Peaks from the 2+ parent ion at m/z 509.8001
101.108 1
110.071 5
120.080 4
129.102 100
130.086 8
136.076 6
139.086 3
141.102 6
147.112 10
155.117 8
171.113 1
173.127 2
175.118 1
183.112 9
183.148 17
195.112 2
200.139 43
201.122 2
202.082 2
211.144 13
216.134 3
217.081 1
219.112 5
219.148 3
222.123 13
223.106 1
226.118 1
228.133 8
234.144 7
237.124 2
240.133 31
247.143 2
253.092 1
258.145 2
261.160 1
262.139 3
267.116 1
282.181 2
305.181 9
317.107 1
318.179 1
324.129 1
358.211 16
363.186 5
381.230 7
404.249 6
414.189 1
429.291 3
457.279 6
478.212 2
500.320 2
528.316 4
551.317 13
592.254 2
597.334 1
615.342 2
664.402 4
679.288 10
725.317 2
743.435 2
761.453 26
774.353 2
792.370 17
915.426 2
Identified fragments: 147.112 y1 +K, 234.144 y2 +S, 305.181 y3 +A, 404.249 y4 +V, 551.317 y5 +F, 664.402 y6 +I, 761.453 y7 +P, 381.230 y7^2+, 258.145 b2 +EK, 615.342 b5 +PIF, 129.102 y1-18, 130.086 y1-17, 216.134 y2-18, 743.435 y7-18, 240.133 b2-18, 597.334 b5-18, 318.179 internal FVA, 358.211 internal PIF, 457.279 internal PIFV, 528.316 internal PIFVA, 101.108 imm. K, 120.080 imm. F
Candidate sequences: {"EKPIFVASK": "99%"}
Elemental formula: C48H79N11O13
Cleavages seen: 7 of 8
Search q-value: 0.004
Order not fixed by the main ion series: E1-K2

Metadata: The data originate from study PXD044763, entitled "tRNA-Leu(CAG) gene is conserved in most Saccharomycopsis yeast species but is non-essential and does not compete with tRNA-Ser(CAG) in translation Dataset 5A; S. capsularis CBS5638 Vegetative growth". Organism(s): Saccharomycopsis capsularis. Recorded for this sample: strain: CBS5638; material: cells; time: 3 days (vegetative growth); medium: YPD agar. Peptides were generated by digestion with trypsin. Mass spectrometer: Q Exactive. Fragmentation method: HCD.